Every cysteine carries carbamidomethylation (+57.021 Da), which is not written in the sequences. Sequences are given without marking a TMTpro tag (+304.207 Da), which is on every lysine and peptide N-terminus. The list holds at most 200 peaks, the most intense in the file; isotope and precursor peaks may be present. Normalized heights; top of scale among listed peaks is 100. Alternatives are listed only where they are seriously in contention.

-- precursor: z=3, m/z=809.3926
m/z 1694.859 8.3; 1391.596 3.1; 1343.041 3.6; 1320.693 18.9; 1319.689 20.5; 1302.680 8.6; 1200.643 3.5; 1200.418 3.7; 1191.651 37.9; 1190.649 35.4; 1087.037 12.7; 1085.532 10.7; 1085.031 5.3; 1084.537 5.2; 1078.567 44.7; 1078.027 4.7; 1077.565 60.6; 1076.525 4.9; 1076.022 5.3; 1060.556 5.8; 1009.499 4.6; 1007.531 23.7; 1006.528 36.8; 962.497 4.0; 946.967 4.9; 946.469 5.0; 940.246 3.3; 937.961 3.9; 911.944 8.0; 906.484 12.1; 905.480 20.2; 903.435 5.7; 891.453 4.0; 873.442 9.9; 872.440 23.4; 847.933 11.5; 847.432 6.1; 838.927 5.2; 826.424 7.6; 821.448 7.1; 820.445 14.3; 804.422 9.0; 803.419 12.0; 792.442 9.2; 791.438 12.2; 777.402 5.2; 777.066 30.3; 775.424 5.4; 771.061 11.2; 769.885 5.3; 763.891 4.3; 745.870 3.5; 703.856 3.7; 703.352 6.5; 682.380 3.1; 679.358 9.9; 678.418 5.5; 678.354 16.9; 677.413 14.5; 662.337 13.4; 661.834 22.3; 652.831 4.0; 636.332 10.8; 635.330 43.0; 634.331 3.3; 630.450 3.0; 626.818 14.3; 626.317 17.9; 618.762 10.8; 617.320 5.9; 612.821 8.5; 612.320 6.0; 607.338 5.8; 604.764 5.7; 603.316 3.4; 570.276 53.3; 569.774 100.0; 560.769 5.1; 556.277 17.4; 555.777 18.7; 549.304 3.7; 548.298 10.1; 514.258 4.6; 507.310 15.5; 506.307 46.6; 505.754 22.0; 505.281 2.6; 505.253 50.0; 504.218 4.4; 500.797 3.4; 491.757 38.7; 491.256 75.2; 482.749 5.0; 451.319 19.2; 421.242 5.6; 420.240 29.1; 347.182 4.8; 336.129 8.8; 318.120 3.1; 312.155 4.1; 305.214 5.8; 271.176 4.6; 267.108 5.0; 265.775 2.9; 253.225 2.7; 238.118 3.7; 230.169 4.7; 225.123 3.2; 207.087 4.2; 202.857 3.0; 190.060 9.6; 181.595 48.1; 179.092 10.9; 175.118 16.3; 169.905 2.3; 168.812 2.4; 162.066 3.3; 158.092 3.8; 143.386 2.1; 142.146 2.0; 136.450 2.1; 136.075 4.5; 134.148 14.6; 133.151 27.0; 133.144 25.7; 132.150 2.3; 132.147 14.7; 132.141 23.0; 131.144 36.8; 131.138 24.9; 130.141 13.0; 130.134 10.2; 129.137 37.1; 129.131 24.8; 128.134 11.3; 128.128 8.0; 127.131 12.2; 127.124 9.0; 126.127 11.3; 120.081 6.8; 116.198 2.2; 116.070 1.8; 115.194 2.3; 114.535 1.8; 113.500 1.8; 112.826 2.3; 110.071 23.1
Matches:
1. DQSPAS[Phospho]HEIATNLGDFALR (50%)
2. DQSPAS[Phospho]HEIATNLGDFAIR (50%)
Ion assignments, taking the likeliest candidate: 110.071 [immonium H], 120.081 [immonium F], 126.127 [tag reporter], 127.124 [tag reporter], 127.131 [tag reporter], 128.128 [tag reporter], 128.134 [tag reporter], 129.131 [tag reporter], 129.137 [tag reporter], 130.134 [tag reporter], 130.141 [tag reporter], 131.138 [tag reporter], 131.144 [tag reporter], 132.141 [tag reporter], 132.147 [tag reporter], 132.150 [tag reporter], 133.144 [tag reporter], 133.151 [tag reporter], 134.148 [tag reporter], 158.092 [y1-NH3], 175.118 [y1], 267.108 [int HE], 271.176 [y2-NH3], 305.214 [tag ion], 420.240 [b1], 421.242 [b1 isotope], 505.253 [b7-H3PO4^2+], 505.754 [b7-H3PO4^2+ isotope], 506.307 [y4], 507.310 [y4 isotope], 548.298 [b2], 549.304 [b2 isotope], 569.774 [b8-H3PO4^2+], 570.276 [b8-H3PO4^2+ isotope], 607.338 [a3], 617.320 [b3-H2O], 618.762 [b8^2+], 626.317 [b9-H3PO4^2+], 626.818 [b9-H3PO4^2+ isotope], 635.330 [b3], 636.332 [b3 isotope], 661.834 [b10-H3PO4^2+], 662.337 [b10-H3PO4^2+ isotope], 678.354 [y6], 679.358 [y6 isotope], 775.424 [a5], 791.438 [y7], 792.442 [y7 isotope], 803.419 [b5], 804.422 [b5 isotope], 847.432 [y16-H3PO4^2+], 847.933 [y16-H3PO4^2+ isotope], 872.440 [b6-H3PO4], 873.442 [b6-H3PO4 isotope], 905.480 [y8], 906.484 [y8 isotope], 911.944 [b15-H3PO4^2+], 1006.528 [y9], 1007.531 [y9 isotope], 1009.499 [b7-H3PO4], 1077.565 [y10], 1078.567 [y10 isotope], 1190.649 [y11], 1191.651 [y11 isotope], 1319.689 [y12], 1320.693 [y12 isotope]

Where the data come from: This sample is of Mus musculus origin. The study asks which genetic factors drive protein phosphorylation across genetically diverse mice. Heart, kidney and liver from one male and one female mouse of each of 58 Collaborative Cross strains were profiled for proteins, phosphopeptides and transcripts. Phosphorylation QTL were mapped and mediation analysis identified kinases and other regulators. Each run is a TMT multiplex of many mice. Sample details: strain: Collaborative Cross strains (mixed in multiplex); material: heart; treatment: fasted 6 hours; extract: Fe-NTA phosphopeptide enrichment; multiplexed samples: male and female mice of 58 Collaborative Cross strains plus pooled reference. Protein digestion was performed with trypsin. Note that fragmentation was by HCD.